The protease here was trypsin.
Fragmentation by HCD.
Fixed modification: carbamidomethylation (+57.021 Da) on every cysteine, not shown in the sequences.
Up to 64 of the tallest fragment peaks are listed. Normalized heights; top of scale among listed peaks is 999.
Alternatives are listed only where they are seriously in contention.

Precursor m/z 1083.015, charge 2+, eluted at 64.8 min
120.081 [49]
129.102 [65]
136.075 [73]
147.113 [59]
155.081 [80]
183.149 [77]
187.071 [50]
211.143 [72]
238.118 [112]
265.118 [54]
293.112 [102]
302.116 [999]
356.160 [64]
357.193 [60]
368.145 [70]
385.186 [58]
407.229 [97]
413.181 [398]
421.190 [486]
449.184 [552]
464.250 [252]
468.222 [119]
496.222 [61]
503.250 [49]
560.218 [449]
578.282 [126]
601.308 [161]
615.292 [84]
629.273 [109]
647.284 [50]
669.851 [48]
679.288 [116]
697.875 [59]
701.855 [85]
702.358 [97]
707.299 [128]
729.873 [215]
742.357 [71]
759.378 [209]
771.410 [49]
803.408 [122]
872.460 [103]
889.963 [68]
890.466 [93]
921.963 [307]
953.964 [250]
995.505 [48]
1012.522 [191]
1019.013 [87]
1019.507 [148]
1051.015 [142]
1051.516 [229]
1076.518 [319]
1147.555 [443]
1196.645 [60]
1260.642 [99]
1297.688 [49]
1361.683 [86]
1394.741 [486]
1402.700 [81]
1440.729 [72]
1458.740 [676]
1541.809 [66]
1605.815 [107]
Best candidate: [Gln->pyro-Glu]-QFPGM[Oxidation]FPTIAGM[Oxidation]IGTHGPYK
Reliability: very strong, 99%
Modified residues: cyclisation to pyroglutamate on the N-terminus, oxidation on M5 and oxidation on M12 | Elemental formula: C100H145N23O27S2 | Bond coverage: 16 of 19 | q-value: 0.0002 | Measured neutral mass: 2164.015 Da | Order not fixed by the main ion series: Q1-F2, G11-M12, P18-Y19
Peak assignments: 120.081 is F immonium, 129.102 is y1-H2O, 136.075 is Y immonium, 147.113 is y1, 155.081 is PG internal, 302.116 is PGM[Oxidation] internal, 356.160 is b3, 385.186 is a4, 407.229 is y3, 413.181 is b4, 449.184 is FPGM[Oxidation] internal, 464.250 is y4, 496.222 is b5-CH4SO, 560.218 is b5, 601.308 is y5, 647.284 is PGM[Oxidation]FPT internal, 697.875 is y14-CH4SO^2, 702.358 is y6, 729.873 is y14^2, 742.357 is y7-NH3, 759.378 is y7, 771.410 is y15-CH4SO^2, 803.408 is y15^2, 872.460 is y8, 921.963 is y18-CH4SO^2, 953.964 is y18^2, 1012.522 is y10-CH4SO, 1051.015 is parent-CH4SO^2, 1051.516 is parent-CH4SO^2 13C, 1076.518 is y10, 1147.555 is y11, 1196.645 is y12-CH4SO, 1260.642 is y12, 1297.688 is y13-CH4SO, 1361.683 is y13, 1394.741 is y14-CH4SO, 1440.729 is y14-H2O, 1458.740 is y14, 1541.809 is y15-CH4SO, 1605.815 is y15